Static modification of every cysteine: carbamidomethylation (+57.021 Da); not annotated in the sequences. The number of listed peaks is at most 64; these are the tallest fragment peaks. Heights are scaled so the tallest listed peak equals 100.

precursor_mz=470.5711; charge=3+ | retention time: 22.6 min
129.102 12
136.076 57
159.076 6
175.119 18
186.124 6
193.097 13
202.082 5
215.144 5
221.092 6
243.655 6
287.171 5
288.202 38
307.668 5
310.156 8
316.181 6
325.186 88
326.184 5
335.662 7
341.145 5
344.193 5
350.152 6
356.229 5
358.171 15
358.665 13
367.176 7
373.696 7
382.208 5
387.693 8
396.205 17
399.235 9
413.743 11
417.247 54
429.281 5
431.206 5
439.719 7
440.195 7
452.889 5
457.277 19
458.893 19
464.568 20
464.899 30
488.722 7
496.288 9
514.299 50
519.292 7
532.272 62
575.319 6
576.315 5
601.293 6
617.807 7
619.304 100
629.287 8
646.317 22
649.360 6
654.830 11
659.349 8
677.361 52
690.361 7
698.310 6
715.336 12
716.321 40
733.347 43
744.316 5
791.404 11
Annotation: 175.119 [y_1+] | 288.202 [y_2+] | 417.247 [y_3+] | 532.272 [y_4+] | 619.304 [y_5+] | 310.156 [y_5++] | 733.347 [y_6+] | 367.176 [y_6++] | 654.830 [y_12++] | 159.076 [b_2+] | 287.171 [b_3+] | 344.193 [b_4+] | 457.277 [b_5+] | 514.299 [b_6+] | 677.361 [b_7+] | 791.404 [b_8+] | 396.205 [b_8++] | 439.719 [b_9++] | 399.235 [y_3-H2O+] | 601.293 [y_5-H2O+] | 715.336 [y_6-H2O+] | 716.321 [y_6-NH3+] | 358.171 [y_6-H2O++] | 358.665 [y_6-NH3++] | 440.195 [y_7-NH3++] | 617.807 [y_11-NH3++] | 646.317 [y_12-NH3++] | 326.184 [b_4-H2O+] | 496.288 [b_6-H2O+] | 659.349 [b_7-H2O+] | 387.693 [b_8-NH3++] | 431.206 [b_9-NH3++] | 488.722 [b_10-NH3++] | 429.281 [a_5+] | 464.568 [parent-H2O+++] | 464.899 [parent-NH3+++] | 186.124 [int. GK] | 193.097 [int. GY-CO] | 202.082 [int. NS] | 221.092 [int. GY] | 356.229 [int. GKGL] | 136.076 [Y immonium]
Candidate: TGKGLGYNSDEIR, almost certain, 99%
Chemical formula: C59H96N18O22

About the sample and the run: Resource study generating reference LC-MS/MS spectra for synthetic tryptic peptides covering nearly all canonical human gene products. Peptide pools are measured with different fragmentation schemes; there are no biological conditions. Conditions of this sample: run type: standard. How were the ions fragmented? By HCD. No biological sample was used; the peptides were synthesised.